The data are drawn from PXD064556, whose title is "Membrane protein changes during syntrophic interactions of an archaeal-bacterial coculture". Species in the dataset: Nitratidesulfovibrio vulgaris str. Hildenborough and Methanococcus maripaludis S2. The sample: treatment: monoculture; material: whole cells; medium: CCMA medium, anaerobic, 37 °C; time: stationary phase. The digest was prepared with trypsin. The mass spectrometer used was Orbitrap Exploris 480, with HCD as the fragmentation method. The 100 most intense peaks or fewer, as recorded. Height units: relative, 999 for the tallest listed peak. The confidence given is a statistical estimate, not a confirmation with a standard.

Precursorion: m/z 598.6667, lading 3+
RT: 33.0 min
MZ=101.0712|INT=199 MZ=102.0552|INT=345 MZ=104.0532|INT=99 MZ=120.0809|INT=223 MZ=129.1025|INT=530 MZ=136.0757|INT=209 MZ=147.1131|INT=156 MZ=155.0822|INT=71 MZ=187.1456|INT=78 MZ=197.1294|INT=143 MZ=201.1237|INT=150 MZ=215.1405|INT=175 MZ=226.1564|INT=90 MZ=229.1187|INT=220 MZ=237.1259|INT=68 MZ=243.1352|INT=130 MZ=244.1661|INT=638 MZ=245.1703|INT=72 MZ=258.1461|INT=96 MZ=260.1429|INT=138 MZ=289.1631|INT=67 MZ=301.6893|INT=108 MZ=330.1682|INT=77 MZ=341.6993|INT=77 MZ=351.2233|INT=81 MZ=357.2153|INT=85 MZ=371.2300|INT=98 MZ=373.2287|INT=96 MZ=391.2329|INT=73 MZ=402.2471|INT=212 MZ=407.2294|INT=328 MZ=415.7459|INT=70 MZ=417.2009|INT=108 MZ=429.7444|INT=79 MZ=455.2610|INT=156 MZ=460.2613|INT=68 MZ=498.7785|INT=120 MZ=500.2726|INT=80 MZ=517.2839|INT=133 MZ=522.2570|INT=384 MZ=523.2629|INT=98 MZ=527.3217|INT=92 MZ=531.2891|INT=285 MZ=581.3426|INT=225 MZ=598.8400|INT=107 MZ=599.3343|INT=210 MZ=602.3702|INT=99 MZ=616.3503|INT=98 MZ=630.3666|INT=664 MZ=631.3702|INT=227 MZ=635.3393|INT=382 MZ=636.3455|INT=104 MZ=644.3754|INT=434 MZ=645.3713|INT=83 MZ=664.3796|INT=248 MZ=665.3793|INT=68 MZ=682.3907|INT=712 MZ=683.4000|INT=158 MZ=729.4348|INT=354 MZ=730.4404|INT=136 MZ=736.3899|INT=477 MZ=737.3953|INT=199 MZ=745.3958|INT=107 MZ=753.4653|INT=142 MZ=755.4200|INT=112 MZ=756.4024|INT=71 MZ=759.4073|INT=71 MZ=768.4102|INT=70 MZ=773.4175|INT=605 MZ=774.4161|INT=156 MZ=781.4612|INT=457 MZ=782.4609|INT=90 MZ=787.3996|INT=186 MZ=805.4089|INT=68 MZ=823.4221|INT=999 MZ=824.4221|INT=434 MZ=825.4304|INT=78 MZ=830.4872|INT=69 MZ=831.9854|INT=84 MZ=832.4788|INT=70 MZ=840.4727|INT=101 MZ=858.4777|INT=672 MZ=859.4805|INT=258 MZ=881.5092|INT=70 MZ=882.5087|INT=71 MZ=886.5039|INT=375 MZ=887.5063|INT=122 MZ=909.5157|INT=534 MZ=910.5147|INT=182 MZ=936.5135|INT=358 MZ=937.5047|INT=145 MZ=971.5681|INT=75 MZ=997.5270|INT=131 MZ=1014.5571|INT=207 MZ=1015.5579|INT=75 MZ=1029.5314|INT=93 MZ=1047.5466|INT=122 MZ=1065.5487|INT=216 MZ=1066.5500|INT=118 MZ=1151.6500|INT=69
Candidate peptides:
1) MKISGIVELSTIDYPK	99%
Precursor mass error: +7.7 ppm | Share of listed intensity explained: 52% | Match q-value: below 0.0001 | Neutral mass: 1792.978 Da | Order not shown by the fragments: M1-K2
Peak assignments:
  147.11 y1
  244.17 y2
  407.23 y3
  522.26 y4
  635.34 y5
  736.39 y6
  823.42 y7
  936.51 y8
  1065.55 y9
  260.14 b2
  373.23 b3
  460.26 b4
  517.28 b5
  630.37 b6
  729.43 b7
  858.48 b8
  429.74 b8^2
  971.57 b9
  129.10 y1-H2O
  226.16 y2-H2O
  805.41 y7-H2O
  1047.55 y9-H2O
  759.41 y14-NH3^2
  840.47 b8-H2O
  602.37 a6
  830.49 a8
  258.15 internal-ISG
  330.17 internal-ELS
  357.22 internal-SGIV
  371.23 internal-ISGI
  417.20 internal-STID
  102.06 immonium E
  104.05 immonium M
  136.08 immonium Y
  245.17 y2 isotope
  523.26 y4 isotope
  631.37 b6 isotope
  636.35 y5 isotope
  730.44 b7 isotope
  737.40 y6 isotope
  824.42 y7 isotope
  825.43 y7 2nd isotope
  859.48 b8 isotope
  1066.55 y9 isotope
Another precursor seems to contribute: VRIPDTVQIEIELRN, 3+, precursor 599.01. Ions: y2 289.16, y3 402.25, y4 531.29, b5 581.34, y5 644.38, b6 682.39, y6 773.42, b7 781.46, y7 886.50, b8 909.52, y8 1014.56, b10 1151.65